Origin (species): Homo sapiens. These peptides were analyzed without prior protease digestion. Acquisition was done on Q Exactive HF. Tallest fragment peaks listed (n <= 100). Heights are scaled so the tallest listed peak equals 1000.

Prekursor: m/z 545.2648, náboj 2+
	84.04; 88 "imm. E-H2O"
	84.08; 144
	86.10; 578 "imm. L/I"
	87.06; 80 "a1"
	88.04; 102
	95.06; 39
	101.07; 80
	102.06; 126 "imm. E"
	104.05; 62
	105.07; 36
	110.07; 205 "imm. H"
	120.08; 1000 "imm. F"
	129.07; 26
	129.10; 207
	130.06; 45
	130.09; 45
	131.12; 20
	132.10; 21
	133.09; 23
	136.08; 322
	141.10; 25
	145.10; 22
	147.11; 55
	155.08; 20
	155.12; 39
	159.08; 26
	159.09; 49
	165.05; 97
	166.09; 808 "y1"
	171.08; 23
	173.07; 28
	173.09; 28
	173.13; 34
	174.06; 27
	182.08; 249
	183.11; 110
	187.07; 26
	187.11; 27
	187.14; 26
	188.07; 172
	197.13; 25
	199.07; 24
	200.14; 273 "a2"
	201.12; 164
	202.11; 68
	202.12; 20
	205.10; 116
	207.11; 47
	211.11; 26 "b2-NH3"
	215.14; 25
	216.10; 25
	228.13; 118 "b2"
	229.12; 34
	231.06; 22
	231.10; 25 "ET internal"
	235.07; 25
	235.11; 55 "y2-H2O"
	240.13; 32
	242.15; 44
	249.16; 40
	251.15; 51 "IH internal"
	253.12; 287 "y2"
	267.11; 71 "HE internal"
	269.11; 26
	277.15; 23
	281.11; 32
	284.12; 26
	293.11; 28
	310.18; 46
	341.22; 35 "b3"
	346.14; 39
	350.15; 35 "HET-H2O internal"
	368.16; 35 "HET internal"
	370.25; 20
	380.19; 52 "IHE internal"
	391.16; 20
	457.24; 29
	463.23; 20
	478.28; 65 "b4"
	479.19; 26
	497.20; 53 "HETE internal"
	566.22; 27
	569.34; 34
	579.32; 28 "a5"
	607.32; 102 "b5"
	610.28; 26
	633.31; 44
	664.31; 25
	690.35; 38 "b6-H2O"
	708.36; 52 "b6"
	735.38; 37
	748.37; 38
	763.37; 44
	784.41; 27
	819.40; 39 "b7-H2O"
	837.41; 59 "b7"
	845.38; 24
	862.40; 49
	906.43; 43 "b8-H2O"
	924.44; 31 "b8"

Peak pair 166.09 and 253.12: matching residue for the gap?
The two peaks differ by 87.03; this matches serine (S), residue mass 87.03.

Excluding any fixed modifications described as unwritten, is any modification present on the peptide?
Modifications to report: none.

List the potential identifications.
NLIHETESF [99%]

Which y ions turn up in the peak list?
y1 and y2.

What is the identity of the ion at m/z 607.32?
At m/z 607.32 the ion is b5, which denotes the first 5 residues (NLIHE), charge 1+.